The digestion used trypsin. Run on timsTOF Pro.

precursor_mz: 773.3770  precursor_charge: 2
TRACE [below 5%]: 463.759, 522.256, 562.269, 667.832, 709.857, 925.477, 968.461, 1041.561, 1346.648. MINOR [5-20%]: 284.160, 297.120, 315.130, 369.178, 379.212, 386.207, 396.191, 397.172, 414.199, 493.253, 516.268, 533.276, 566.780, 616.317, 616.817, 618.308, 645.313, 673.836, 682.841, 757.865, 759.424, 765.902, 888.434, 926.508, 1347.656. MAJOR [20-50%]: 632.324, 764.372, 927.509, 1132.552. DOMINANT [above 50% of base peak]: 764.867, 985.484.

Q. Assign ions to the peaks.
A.
y3+ 379.212
y4+ 516.268
y5+ 645.313
y7+ 888.434
y8+ 985.484
y8++ 493.253
y9+ 1132.552
y9++ 566.780
y10++ 616.317
y11+ 1346.648
y11++ 673.836
b3+ 315.130
b4+ 414.199
y8-NH3+ 968.461
b3-H2O+ 297.120
b4-H2O+ 396.191
b4-NH3+ 397.172
a4+ 386.207
precursor-H2O++ 764.372
precursor-NH3++ 764.867
y10++ isotope 616.817

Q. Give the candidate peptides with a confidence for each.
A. QADVFPDKEHFGR
Confidence: 99%

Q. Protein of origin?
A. Small ribosomal subunit protein uS10 (EDS130_LOCUS323, A0A813MK69, Adineta ricciae), residues 287 to 299; number of other genes with the same peptide: 8.